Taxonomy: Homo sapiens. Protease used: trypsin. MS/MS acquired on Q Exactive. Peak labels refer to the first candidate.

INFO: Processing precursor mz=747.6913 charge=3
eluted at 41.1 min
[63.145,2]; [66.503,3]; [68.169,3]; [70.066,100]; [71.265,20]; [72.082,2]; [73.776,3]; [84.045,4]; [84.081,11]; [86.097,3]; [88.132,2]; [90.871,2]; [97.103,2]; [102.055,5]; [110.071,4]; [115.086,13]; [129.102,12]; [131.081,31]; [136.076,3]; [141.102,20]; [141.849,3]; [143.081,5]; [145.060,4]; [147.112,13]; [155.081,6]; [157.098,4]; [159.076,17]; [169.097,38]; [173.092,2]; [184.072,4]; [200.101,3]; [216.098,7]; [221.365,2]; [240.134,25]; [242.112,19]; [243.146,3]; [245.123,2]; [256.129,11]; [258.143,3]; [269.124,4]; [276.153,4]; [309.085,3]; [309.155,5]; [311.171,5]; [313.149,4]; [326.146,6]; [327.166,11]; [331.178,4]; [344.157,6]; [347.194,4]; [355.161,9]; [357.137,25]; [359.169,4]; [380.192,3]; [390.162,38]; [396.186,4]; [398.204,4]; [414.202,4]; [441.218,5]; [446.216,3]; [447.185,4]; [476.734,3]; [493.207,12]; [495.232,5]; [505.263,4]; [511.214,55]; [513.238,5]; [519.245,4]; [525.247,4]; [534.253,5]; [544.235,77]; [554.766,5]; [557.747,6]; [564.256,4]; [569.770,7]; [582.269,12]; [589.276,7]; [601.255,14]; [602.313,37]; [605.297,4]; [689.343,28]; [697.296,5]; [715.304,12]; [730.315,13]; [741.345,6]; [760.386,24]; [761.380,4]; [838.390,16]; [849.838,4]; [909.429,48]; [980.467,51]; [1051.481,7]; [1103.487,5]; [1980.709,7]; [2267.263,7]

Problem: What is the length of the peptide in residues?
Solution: It contains 25 residues.

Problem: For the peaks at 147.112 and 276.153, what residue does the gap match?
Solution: The interval measures 129.041 and matches glutamate (E), residue mass 129.043.

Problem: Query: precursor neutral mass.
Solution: Subtract 1.00728 from the m/z and multiply the result by 3: 2240.052 Da.

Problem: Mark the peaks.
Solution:
70.066 immonium P
84.045 immonium E-H2O
84.081 immonium K-NH3
102.055 immonium E
129.102 y(1)-H2O
131.081 a(2)
147.112 y(1)
159.076 b(2)
200.101 int(AAG)
216.098 int(AGS)
240.134 int(APA)
256.129 b(3)
258.143 y(2)-H2O
276.153 y(2)
309.155 b(4)-H2O
311.171 int(APAA)
327.166 b(4)
347.194 y(3)
355.161 int(PAAD)
380.192 b(5)-H2O
398.204 b(5)
505.263 y(5)
513.238 b(6)
525.247 b(11)-H2O++
534.253 b(11)++
569.770 b(12)++
602.313 y(6)
605.297 b(13)++
689.343 y(7)
741.345 b(17)++
760.386 y(8)

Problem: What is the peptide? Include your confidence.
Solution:
1) SAPAADKEEPAAAGSGAASPSAAEK - very strong

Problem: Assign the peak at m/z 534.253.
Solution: The peak at m/z 534.253 is assigned to b(11)++, which represents the first 11 residues (SAPAADKEEPA), charge 2+.

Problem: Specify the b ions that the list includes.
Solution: b2, b3, b4, b5, b6, b11, b12, b13 and b17.

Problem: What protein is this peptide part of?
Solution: Myristoylated alanine-rich C-kinase substrate (MARCKS, P29966), residues 63 to 87.